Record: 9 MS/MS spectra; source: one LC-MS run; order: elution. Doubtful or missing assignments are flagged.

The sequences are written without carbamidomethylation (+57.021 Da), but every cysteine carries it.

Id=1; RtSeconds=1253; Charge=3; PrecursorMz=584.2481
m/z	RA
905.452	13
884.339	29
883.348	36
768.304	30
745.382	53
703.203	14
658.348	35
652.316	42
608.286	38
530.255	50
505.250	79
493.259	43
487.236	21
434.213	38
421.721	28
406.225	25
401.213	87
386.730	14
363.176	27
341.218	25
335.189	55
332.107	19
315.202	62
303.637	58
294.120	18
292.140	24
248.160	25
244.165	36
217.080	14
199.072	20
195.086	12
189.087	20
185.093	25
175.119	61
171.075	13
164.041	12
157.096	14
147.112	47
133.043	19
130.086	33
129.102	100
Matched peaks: 147.112 [y1 +K], 248.160 [y2 +T], 335.189 [y3 +S], 406.225 [y4 +A], 493.259 [y5 +S], 608.286 [y6 +D], 883.348 [y8 +DC], 292.140 [b3 +PGH], 363.176 [b4 +A], 434.213 [b5 +A], 505.250 [b6 +A], 652.316 [b7 +F], 129.102 [y1-H2O], 130.086 [y1-NH3], 487.236 [b6-H2O], 332.107 [internal SED], 133.043 [immonium C(cam)]
Proposed sequence: PGHAAAFSEDCDSASTK
Match probability: 99%

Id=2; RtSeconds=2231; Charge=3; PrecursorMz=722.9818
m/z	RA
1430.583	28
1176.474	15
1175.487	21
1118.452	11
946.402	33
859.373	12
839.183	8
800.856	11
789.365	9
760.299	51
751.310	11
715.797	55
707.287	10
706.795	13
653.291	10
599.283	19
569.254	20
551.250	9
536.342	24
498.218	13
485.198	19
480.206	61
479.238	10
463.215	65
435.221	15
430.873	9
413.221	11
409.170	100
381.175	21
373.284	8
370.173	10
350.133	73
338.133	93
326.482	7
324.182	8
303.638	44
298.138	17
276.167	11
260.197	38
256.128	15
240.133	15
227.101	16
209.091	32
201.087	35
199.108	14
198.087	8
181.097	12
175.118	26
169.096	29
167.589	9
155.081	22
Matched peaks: nothing assigned
Proposed sequence: no peptide assigned

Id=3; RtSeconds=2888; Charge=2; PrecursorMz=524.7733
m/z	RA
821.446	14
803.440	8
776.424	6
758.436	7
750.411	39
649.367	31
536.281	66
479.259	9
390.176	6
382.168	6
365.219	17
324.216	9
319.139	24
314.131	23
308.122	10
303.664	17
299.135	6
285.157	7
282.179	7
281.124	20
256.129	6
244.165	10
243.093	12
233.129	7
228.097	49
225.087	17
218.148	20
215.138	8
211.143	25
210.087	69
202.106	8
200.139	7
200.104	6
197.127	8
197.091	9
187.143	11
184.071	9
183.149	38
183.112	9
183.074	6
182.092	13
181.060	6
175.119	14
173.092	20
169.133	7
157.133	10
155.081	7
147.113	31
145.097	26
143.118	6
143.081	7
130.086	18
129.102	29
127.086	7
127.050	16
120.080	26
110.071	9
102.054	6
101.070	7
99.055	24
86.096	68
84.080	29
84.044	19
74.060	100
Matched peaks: 147.113 [y1 +K], 218.148 [y2 +A], 365.219 [y3 +F], 479.259 [y4 +N], 536.281 [y5 +G], 649.367 [y6 +L], 750.411 [y7 +T], 821.446 [y8 +A], 127.050 [b2 +GS(-h2o)], 228.097 [b3 +T], 299.135 [b4 +A], 129.102 [y1-H2O], 130.086 [y1-NH3], 200.139 [y2-H2O], 803.440 [y8-H2O], 210.087 [b3-H2O], 281.124 [b4-H2O], 382.168 [b5-H2O], 99.055 [a2], 200.104 [a3], 145.097 [internal TA-CO], 155.081 [internal TA-H2O], 173.092 [internal TA], 187.143 [internal TL-CO], 197.127 [internal TL-H2O], 215.138 [internal TL], 285.157 [internal LGN], 319.139 [internal GNF], 390.176 [internal GNFA], 74.060 [immonium T], 84.080 [immonium K-NH3], 86.096 [immonium L/I], 120.080 [immonium F]
Proposed sequence: GS(-h2o)TATLGNFAK
Match probability: 80%
Other possibilities: GST(-h2o)ATLGNFAK, 10%

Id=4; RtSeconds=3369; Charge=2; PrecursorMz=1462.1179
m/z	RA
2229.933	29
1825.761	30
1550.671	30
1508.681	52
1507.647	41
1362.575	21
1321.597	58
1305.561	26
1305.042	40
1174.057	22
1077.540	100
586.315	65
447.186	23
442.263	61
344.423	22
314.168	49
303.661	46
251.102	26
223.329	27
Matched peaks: 442.263 [y4], 586.315 [y6 +SG], 1077.540 [y10], 1321.597 [y12 +ED], 1507.647 [y14 +AD], 314.168 [b3 +VVD], 251.102 [internal YS]
Proposed sequence: VVDYSQFQESDDADEDYGRDSGPPTK isolated at M+3
Match probability: 40%
Other possibilities: VVDYSQFQ(deam)ESDDADEDYGRDSGPPTK isolated at M+2, 10%; VVDYSQ(deam)FQESDDADEDYGRDSGPPTK isolated at M+2, 10%; something else, 40%

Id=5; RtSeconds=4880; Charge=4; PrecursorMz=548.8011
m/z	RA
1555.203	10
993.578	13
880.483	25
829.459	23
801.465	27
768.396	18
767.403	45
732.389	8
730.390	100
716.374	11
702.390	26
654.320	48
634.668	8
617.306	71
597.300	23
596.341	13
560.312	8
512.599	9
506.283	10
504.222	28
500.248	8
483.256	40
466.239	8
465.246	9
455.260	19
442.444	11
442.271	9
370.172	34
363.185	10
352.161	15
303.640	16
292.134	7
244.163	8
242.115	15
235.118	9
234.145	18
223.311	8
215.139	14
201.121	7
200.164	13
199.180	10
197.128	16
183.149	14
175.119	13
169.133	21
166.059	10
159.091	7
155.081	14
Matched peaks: 234.145 [y2 +SK], 363.185 [y3 +E], 500.248 [y4 +H], 597.300 [y5 +P], 654.320 [y6 +G], 767.403 [y7 +L], 880.483 [y8 +I], 993.578 [y9 +L], 504.222 [b4], 617.306 [b5 +L], 730.390 [b6 +L], 829.459 [b7 +V], 242.115 [y4-NH3^2+], 801.465 [a7], 155.081 [internal PG], 169.133 [internal VP-CO], 197.128 [internal VP], 235.118 [internal PH], 370.172 [internal PGSQ], 483.256 [internal PGSQL], 596.341 [internal PGSQLI]
Proposed sequence: MRSELLVPGSQLILGPHESK isolated at M+1
Match probability: 98%

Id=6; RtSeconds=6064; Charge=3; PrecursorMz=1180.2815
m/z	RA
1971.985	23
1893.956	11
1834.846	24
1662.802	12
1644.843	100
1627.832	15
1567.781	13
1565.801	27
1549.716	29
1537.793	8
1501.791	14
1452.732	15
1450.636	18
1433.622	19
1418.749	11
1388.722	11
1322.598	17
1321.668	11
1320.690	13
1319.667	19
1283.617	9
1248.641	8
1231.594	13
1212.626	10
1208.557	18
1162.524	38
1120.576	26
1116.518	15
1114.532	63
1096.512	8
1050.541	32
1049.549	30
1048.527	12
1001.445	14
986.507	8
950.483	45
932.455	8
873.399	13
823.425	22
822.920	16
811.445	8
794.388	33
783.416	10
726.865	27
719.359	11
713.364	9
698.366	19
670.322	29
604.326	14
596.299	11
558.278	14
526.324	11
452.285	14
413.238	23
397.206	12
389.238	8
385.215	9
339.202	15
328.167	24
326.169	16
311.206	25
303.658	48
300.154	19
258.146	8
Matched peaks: 385.215 [y3 +HTK], 794.388 [y7], 950.483 [y9 +GV], 1049.549 [y10 +V], 1120.576 [y11 +A], 1248.641 [y12 +Q], 1319.667 [y13 +A], 1418.749 [y14 +V], 1644.843 [y16 +PE], 822.920 [y16^2+], 1971.985 [y19 +PMV], 986.507 [y19^2+], 873.399 [b7], 1001.445 [b8 +Q], 1114.532 [b9 +L], 670.322 [b12^2+ +PAG], 1452.732 [b13 +I], 726.865 [b13^2+], 1565.801 [b14 +L], 783.416 [b14^2+], 932.455 [y9-H2O], 1231.594 [y12-NH3], 1627.832 [y16-NH3], 1050.541 [b9-CH4SO], 1096.512 [b9-H2O], 1322.598 [b12-NH3], 1388.722 [b13-CH4SO], 823.425 [b15-NH3^2+], 1567.781 [b30-H2O^2+], 300.154 [internal EVA], 326.169 [internal VPE], 328.167 [internal PMV], 339.202 [internal QLP], 397.206 [internal PEVA], 452.285 [internal PAGIL], 596.299 [internal PEVAQA]
Proposed sequence: M(ox)PYLSHQQLPAGILPMVPEVAQAVGVSQGHHTK isolated at M+2
Match probability: 85%
Other possibilities: something else, 15%

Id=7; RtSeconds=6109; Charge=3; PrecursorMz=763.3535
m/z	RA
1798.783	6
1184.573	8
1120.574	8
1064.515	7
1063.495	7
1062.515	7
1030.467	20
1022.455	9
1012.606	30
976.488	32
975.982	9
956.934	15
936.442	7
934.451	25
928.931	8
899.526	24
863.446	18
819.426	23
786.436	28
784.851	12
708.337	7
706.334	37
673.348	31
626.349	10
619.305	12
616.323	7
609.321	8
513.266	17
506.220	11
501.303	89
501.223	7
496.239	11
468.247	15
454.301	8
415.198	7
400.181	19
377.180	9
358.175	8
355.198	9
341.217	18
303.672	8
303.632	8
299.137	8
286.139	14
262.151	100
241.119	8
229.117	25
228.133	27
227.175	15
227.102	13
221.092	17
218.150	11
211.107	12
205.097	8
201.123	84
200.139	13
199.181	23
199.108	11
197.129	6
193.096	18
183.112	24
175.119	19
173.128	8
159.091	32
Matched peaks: nothing assigned
Proposed sequence: no reliable match

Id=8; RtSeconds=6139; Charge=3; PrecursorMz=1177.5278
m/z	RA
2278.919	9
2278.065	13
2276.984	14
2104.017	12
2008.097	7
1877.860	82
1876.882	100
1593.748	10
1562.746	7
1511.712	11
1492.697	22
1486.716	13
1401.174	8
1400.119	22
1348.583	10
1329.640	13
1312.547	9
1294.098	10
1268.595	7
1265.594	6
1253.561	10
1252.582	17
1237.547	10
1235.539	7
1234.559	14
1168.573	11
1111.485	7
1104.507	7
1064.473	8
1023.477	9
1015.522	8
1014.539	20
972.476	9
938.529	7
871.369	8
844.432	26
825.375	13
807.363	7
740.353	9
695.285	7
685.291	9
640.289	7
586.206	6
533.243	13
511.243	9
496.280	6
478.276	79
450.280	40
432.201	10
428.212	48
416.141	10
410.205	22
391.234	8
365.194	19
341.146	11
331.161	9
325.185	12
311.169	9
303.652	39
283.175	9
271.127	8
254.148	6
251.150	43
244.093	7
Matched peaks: 331.161 [y3 +TPN], 428.212 [y4 +P], 871.369 [y9], 1252.582 [y14], 1593.748 [y17 +DLL], 416.141 [b4], 410.205 [y4-H2O], 1023.477 [y11-H2O], 1234.559 [y14-H2O], 1235.539 [y14-NH3], 2104.017 [y22-NH3], 586.206 [b6-H2O], 685.291 [b7-H2O]
Proposed sequence: DDQGSTVGN(deam)GDQHPLGLDEDLLGPGVAEGEGAPTPN isolated at M+1
Match probability: 50%
Other possibilities: DDQGSTVGNGDQHPLGLDEDLLGPGVAEGEGAPTPN isolated at M+2, 10%; something else, 40%

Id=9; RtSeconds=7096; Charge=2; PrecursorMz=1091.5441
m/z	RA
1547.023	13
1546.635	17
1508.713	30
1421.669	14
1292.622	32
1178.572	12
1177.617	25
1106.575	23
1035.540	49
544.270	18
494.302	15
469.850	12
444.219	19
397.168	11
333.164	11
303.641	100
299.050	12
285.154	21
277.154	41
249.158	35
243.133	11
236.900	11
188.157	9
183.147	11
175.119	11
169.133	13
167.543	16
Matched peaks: 494.302 [y4], 1035.540 [y9], 1106.575 [y10 +A], 1177.617 [y11 +A], 1292.622 [y12 +N(deam)], 1421.669 [y13 +E], 1508.713 [y14 +S], 277.154 [b2 +LY], 544.270 [b5-NH3], 249.158 [a2], 243.133 [internal LE], 285.154 [internal IGN]
Proposed sequence: LYIGNLSEN(deam)AAPSDLESIFK
Match probability: 90%

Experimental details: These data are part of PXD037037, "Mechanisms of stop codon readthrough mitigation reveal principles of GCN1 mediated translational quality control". The study covers Caenorhabditis elegans and Homo sapiens. Digestion of the proteins employed trypsin. MS instrument: Q Exactive HF | fragmentation: HCD.